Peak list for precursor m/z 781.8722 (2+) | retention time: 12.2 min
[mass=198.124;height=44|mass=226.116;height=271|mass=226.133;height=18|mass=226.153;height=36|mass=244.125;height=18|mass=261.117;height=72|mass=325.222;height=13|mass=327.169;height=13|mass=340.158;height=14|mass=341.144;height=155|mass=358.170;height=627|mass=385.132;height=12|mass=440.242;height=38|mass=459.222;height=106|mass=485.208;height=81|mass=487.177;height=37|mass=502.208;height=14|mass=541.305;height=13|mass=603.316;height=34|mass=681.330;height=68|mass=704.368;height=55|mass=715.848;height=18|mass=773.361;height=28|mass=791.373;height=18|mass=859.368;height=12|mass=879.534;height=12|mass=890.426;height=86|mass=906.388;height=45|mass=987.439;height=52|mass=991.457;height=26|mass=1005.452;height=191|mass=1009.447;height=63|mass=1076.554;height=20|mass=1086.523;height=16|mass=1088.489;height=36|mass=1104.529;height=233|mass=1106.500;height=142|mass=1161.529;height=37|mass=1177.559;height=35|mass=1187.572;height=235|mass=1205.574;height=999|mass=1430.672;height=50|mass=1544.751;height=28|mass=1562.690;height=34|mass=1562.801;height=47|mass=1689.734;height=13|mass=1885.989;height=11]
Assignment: VPKDYTGEDVTPQN - near certain, 99%
Elemental formula: C67H103N17O26; Explained intensity: 85%; Backbone bonds with an ion: 10 of 13; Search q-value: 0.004; From protein: Legumain (LGMN, Q99538); Location: 99-112; Precursor neutral mass: 1561.730 Da
Fragment assignments: {"y2": 261.117, "y3": 358.170, "y4": 459.222, "y8": 859.368, "b3": 325.222, "b4": 440.242, "b5": 603.316, "b6": 704.368, "b8": 890.426, "b9": 1005.452, "b10": 1104.529, "b11": 1205.574, "b13": 1430.672, "b13++": 715.848, "y3-H2O": 340.158, "y3-NH3": 341.144, "y10-NH3": 1106.500, "b9-H2O": 987.439, "b10-H2O": 1086.523, "b11-H2O": 1187.572, "a11": 1177.559, "precursor-NH3++": 773.361, "internal-PQ-CO": 198.124, "internal-PQ": 226.116, "internal-PK": 226.153, "internal-KD": 244.125, "internal-TPQ": 327.169}

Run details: The sample derives from Homo sapiens. Recorded for this sample: run type: fraction series; strain: IHW09023; material: HLA-homozygous B lymphoblastoid cells; medium: RPMI with 15% fetal bovine serum and sodium pyruvate; extract: HLA-DQ-bound peptides (SPVL3 antibody affinity eluate); fraction: RP-HPLC fraction 17. The workflow contained no protease digestion step. Acquisition instrument: TripleTOF 5600.